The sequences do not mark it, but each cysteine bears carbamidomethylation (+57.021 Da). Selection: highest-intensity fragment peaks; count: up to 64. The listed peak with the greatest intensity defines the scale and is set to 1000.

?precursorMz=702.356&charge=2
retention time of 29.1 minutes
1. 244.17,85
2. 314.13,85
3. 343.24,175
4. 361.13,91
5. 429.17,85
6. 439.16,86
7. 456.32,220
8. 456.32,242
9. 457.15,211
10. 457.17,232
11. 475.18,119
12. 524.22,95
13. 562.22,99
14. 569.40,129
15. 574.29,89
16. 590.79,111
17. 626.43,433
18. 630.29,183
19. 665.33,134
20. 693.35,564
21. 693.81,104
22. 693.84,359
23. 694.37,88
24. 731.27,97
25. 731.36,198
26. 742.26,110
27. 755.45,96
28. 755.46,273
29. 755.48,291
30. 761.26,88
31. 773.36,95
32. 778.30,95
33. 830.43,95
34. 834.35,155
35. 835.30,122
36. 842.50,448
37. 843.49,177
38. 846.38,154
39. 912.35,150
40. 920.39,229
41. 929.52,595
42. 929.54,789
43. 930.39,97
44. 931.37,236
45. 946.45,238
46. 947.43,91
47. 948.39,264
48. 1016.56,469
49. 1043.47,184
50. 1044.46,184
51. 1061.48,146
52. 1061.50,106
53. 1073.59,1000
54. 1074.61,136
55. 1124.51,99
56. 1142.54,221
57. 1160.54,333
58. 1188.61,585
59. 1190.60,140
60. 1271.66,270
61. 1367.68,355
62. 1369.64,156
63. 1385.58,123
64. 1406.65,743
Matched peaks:
244.17	y2
343.24	y3
456.32	y4
457.17	b5-H2O
475.18	b5
562.22	b6
569.40	y5
626.43	y6
693.35	prec-H2O(2+)
693.84	prec-NH3(2+)
755.46	y7
761.26	b8-NH3
778.30	b8
835.30	b9
842.50	y8
929.54	y9
930.39	b10-H2O
931.37	b10-NH3
948.39	b10
1016.56	y10
1043.47	b11-H2O
1044.46	b11-NH3
1061.48	b11
1073.59	y11
1142.54	b12-H2O
1160.54	b12
1188.61	y12
1271.66	y13-H2O
Match: NTDGSSSEGIIVPK
Est. probability: 99%
Alternative assignments: none
Theoretical neutral mass: 1402.6940 Da; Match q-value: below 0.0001

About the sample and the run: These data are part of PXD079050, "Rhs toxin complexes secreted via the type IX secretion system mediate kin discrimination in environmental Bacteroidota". Sample source (organism): Chryseobacterium nematophagum. Conditions of this sample: material: culture supernatant (secreted proteins); genotype: wild type; time: overnight culture; extract: TCA precipitation. The digesting enzyme was trypsin. The instrument was timsTOF HT.